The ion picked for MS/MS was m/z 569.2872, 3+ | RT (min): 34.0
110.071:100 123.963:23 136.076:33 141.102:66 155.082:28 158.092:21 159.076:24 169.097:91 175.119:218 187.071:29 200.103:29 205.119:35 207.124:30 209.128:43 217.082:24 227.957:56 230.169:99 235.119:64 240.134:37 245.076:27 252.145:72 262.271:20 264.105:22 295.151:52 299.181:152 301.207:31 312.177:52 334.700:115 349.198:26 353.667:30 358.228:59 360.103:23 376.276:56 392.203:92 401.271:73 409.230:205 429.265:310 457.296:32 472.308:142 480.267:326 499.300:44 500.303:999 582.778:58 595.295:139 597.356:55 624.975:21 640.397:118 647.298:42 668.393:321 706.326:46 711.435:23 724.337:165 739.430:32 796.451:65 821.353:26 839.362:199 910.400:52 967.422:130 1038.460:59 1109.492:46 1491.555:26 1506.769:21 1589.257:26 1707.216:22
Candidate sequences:
1) (+229.16)-AGAAPAAGADEDAPHR (confidence 99%)
Calculated mass: 1704.8383 Da
Error: +0.9 ppm
Matched intensity: 84%
Backbone bonds with an ion: 15 of 15
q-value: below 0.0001
From protein: Tyrosine--tRNA ligase (TyrRS, Q9VV60)
Matched peaks:
mz,ion
110.071,H immonium
141.102,int(AP-CO)
158.092,y1-NH3
159.076,int(AD-CO)
169.097,int(AP)
175.119,y1
187.071,int(AD)
200.103,int(GAA)
205.119,y3^2
207.124,int(PH-CO)
217.082,int(DE-CO)
230.169,cleaved tag
235.119,int(PH)
240.134,int(AAP)
245.076,int(DE)
295.151,y2-NH3
301.207,b1
312.177,y2
353.667,y6-H2O^2
358.228,b2
360.103,int(DED)
392.203,y3-NH3
401.271,a3
409.230,y3
429.265,b3
472.308,a4
480.267,y4
500.303,b4
595.295,y5
597.356,b5
640.397,a6
668.393,b6
706.326,y6-H2O
711.435,a7
724.337,y6
739.430,b7
796.451,b8
821.353,y7-H2O
839.362,y7
910.400,y8
967.422,y9
1038.460,y10
1109.492,y11

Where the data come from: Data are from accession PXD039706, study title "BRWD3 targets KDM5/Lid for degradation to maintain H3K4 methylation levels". Organism of origin: Drosophila melanogaster. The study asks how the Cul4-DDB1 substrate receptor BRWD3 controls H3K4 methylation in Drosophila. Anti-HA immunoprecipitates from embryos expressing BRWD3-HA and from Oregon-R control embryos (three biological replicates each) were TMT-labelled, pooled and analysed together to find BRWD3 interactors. Conditions of this sample: material: embryos; time: 18-24 h after egg laying; extract: anti-HA immunoprecipitation; mixed conditions: BRWD3-HA IP and Oregon-R control IP, 3 replicates each. The peptides result from digestion with trypsin. Spectra from Orbitrap Fusion, fragmentation method HCD.